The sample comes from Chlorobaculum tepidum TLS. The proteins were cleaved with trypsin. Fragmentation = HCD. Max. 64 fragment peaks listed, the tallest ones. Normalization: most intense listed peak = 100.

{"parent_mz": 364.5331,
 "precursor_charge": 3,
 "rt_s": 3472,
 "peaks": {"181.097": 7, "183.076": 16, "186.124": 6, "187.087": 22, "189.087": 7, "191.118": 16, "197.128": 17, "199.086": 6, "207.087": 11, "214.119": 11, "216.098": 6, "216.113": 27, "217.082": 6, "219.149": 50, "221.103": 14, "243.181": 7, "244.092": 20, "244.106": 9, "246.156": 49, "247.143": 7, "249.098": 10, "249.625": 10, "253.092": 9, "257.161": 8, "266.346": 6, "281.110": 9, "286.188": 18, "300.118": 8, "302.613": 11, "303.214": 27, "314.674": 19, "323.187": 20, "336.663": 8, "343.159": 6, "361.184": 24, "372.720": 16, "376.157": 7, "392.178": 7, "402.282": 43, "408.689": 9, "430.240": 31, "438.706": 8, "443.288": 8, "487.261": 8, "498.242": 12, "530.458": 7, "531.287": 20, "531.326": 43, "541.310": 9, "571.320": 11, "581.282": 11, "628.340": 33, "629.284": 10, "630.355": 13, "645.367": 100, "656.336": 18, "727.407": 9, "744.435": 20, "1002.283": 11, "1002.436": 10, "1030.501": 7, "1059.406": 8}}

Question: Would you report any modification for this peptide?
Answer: Nope.

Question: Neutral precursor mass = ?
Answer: The value is 1090.577 Da, the product of (m/z − 1.00728) and 3.

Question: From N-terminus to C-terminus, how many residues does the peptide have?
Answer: 9 residues in total.

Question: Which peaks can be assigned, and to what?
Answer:
y2+ +KR: 303.214
y3+ +V: 402.282
y4+ +E: 531.326
y5+ +N: 645.367
y5++: 323.187
y6+ +V: 744.435
y6++: 372.720
y2-NH3+: 286.188
y4-H2O++: 257.161
y5-NH3+: 628.340
y5-NH3++: 314.674
y6-NH3+: 727.407
b2-H2O+: 183.076
int VNE: 343.159
int FVN: 361.184

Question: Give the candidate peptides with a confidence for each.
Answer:
  EAFVNEVKR | confident